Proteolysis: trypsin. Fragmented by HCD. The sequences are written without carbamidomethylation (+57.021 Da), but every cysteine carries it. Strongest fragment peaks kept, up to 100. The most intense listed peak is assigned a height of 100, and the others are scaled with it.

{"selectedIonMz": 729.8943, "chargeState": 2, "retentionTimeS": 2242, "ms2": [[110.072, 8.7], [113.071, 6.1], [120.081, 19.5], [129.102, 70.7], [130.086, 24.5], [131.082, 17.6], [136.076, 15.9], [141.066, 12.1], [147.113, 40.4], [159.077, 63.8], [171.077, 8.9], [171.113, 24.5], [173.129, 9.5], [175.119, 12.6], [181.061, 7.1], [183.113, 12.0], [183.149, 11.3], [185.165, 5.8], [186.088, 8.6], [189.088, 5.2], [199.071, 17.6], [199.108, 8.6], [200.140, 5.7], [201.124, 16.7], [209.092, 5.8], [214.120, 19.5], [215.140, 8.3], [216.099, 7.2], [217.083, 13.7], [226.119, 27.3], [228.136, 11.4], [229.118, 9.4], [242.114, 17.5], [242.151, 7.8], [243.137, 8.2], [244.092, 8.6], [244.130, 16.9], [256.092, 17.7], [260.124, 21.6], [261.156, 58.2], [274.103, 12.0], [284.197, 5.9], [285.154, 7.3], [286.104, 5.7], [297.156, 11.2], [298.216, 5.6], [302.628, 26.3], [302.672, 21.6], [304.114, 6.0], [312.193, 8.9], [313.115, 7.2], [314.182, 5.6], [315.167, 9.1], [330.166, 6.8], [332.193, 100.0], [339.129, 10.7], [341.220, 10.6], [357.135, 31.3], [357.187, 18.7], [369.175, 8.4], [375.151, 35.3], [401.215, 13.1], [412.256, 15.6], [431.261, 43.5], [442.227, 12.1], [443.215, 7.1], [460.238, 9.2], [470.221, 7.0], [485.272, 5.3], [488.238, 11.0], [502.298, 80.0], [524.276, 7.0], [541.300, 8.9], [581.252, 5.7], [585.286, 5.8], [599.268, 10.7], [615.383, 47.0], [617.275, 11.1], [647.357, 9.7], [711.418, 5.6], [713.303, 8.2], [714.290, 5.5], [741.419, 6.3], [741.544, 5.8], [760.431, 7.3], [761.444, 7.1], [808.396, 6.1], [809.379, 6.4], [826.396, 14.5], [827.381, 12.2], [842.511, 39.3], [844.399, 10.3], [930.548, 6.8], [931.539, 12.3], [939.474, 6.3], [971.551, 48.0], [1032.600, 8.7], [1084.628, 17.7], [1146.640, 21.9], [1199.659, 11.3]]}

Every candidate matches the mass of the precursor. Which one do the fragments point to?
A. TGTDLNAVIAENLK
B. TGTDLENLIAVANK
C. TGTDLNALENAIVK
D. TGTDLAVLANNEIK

Answer: B, TGTDLENLIAVANK. Count the b and y ions that match: 8 for A, 16 for B, 8 for C and 8 for D.

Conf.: 99%
Matched peaks:
y1-H2O 129.102
y1-NH3 130.086
a2 131.082
b2-H2O 141.066
y1 147.113
b2 159.077
AV internal 171.113
AN internal 186.088
TD-CO internal 189.088
TD-H2O internal 199.071
NL-CO internal 200.140
DL-CO internal 201.124
EN-CO internal 216.099
TD internal 217.083
NL internal 228.136
DL internal 229.118
b3-H2O 242.114
AVA internal 242.151
EN internal 244.092
y2-NH3 244.130
GTD-H2O internal 256.092
b3 260.124
y2 261.156
GTD internal 274.103
IAV internal 284.197
VAN internal 285.154
y3-H2O 314.182
y3-NH3 315.167
TDL internal 330.166
y3 332.193
NLI internal 341.220
b4 375.151
NLIA internal 412.256
y4 431.261
a5 460.238
b5-H2O 470.221
y5-NH3 485.272
b5 488.238
y5 502.298
b6-H2O 599.268
y6 615.383
b6 617.275
b7-H2O 713.303
b7-NH3 714.290
b8-H2O 826.396
b8-NH3 827.381
y8 842.511
b8 844.399
b9-H2O 939.474
y9 971.551
y10 1084.628
y11 1199.659